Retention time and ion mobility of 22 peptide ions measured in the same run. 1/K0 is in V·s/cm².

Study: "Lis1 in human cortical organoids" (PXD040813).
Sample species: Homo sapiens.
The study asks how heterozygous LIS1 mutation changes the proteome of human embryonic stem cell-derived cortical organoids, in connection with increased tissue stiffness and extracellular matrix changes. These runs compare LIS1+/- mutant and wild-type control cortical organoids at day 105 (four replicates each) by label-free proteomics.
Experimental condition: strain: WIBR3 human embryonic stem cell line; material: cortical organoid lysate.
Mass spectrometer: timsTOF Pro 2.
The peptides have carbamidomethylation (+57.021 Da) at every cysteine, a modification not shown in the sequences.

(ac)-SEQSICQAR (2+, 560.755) RT 19.8 min; 1/K0 = 0.843
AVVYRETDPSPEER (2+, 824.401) RT 17.9 min; 1/K0 = 1.031
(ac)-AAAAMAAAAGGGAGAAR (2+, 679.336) RT 48.8 min; 1/K0 = 1.017
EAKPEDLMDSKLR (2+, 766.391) RT 25.6 min; 1/K0 = 0.972
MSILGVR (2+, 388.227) RT 37.8 min; 1/K0 = 0.720
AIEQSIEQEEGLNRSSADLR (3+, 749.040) RT 41.4 min; 1/K0 = 0.973
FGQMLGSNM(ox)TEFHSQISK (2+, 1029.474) RT 41.3 min; 1/K0 = 1.191
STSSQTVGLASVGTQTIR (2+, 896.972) RT 42.9 min; 1/K0 = 1.056
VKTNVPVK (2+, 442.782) RT 6.9 min; 1/K0 = 0.761
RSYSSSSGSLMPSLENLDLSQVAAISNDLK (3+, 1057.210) RT 88.8 min; 1/K0 = 1.017
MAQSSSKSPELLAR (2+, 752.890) RT 18.2 min; 1/K0 = 0.992
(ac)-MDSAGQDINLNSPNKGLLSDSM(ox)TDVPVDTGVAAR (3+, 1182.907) RT 73.3 min; 1/K0 = 1.106
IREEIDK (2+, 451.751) RT 6.6 min; 1/K0 = 0.780
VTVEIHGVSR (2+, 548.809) RT 21.6 min; 1/K0 = 0.863
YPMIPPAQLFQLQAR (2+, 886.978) RT 75.5 min; 1/K0 = 1.061
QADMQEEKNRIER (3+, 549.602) RT 10.1 min; 1/K0 = 0.795
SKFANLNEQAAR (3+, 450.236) RT 15.0 min; 1/K0 = 0.749
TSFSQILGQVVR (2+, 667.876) RT 66.5 min; 1/K0 = 0.906
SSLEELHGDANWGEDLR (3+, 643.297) RT 49.0 min; 1/K0 = 0.829
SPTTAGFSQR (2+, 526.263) RT 12.2 min; 1/K0 = 0.819
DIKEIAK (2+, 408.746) RT 9.5 min; 1/K0 = 0.759
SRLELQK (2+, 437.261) RT 7.6 min; 1/K0 = 0.768